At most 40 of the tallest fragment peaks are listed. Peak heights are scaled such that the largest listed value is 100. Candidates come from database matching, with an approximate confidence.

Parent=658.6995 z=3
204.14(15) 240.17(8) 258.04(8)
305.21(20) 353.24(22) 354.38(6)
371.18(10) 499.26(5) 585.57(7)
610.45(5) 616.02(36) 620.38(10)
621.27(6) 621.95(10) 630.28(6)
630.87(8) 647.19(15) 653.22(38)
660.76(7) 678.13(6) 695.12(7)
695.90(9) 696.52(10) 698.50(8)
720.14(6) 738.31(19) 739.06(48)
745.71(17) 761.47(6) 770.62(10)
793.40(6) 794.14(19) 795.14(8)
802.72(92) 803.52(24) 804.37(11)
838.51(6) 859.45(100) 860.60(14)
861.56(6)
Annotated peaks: 204.14 (y2 +GK) | 305.21 (y3 +T) | 620.38 (y6 +TTI) | 630.87 (y12^2+) | 695.12 (y13^2+ +E) | 738.31 (y14^2+ +S) | 802.72 (y15^2+ +Q) | 859.45 (y16^2+ +L) | 616.02 (y17^3+ +K) | 258.04 (b2 +[Acetyl]-SK) | 371.18 (b3 +L) | 499.26 (b4 +Q) | 678.13 (b12^2+) | 793.40 (y15-H2O^2+) | 240.17 (b2-H2O) | 353.24 (b3-H2O) | 354.38 (b3-H2O 13C)
Rank 1: [Acetyl]-SKLQSEAVREAITTITGK, probability 0.98
Modified residues: acetylation on the N-terminus
Elemental formula: C84H148N24O30
Error: -1.3 ppm
Intensity explained: 56%
Backbone bonds with an ion: 9 of 17
Protein: Large ribosomal subunit protein uL1z (RPL10AA, Q8VZB9)
Location: 2-19
Protein's organism: Arabidopsis thaliana

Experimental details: The sample was taken from Arabidopsis thaliana. The sample: genotype: DCS6 overexpression (YFP tag); treatment: immunoprecipitation bait DCS6 (YFP tag). The sample was digested using trypsin. The fragmentation method was HCD, and the measurements were made on Orbitrap Fusion. Fragments were measured at unit resolution, so match them within 0.5 m/z.